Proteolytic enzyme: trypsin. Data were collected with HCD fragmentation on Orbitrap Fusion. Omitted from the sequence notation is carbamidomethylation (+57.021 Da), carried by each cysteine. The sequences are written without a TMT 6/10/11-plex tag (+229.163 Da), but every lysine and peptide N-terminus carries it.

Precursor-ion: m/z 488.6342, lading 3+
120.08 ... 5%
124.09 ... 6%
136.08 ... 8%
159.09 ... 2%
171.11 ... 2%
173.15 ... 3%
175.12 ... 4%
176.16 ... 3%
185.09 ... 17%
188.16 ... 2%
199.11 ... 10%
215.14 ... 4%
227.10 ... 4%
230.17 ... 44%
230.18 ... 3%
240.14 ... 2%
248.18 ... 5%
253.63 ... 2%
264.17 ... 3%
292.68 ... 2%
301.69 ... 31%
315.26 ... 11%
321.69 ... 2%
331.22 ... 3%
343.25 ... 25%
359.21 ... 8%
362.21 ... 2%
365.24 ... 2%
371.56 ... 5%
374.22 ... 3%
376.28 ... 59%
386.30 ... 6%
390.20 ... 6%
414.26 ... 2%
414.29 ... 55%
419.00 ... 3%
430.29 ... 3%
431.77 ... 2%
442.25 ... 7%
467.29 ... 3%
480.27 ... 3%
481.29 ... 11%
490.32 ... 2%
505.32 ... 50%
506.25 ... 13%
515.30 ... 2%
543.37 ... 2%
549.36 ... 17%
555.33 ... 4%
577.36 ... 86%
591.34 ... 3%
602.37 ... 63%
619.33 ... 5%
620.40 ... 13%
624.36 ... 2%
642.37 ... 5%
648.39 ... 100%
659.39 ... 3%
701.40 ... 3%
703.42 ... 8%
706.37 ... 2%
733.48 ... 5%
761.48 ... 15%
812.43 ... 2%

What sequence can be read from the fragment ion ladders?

Precursor m/z = 488.6342, charge = 3+, neutral mass = 1462.881 Da.

With water plus a proton (19.018) as the starting point, the y ladder from the C-terminus reads:
y1 376.28: +357.26 = K(+229.16)
y2 505.32: +129.04 = E
y3 602.37: +97.05 = P
y4 703.42: +101.05 = T
The whole peptide (MH+) lies 760.47 above the last y ion, matching a gap, not read here

b ladder as read from the N-terminus, with a proton (1.007) as the base:
b1 343.25: +342.24 = L/I with the terminal +229.16
b2 414.29: +71.04 = A
b3 577.36: +163.07 = Y
b4 648.39: +71.03 = A
b5 761.48: +113.09 = L/I

Result: LAYAITPEK, 1462.880 Da (calculated). Telling L from I takes more than these masses.

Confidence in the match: secure, 99%
Fragment ions: 136.08 is Imm-Y, 171.11 is int. TP-CO, 199.11 is int. TP, 215.14 is int. IT, 227.10 is int. PE, 230.17 is whole tag, 292.68 is y3-H2O++, 301.69 is y3++, 315.26 is a1+, 343.25 is b1+, 376.28 is y1+, 386.30 is a2+, 414.29 is b2+, 505.32 is y2+, 549.36 is a3+, 577.36 is b3+, 602.37 is y3+, 620.40 is a4+, 648.39 is b4+, 703.42 is y4+, 733.48 is a5+, 761.48 is b5+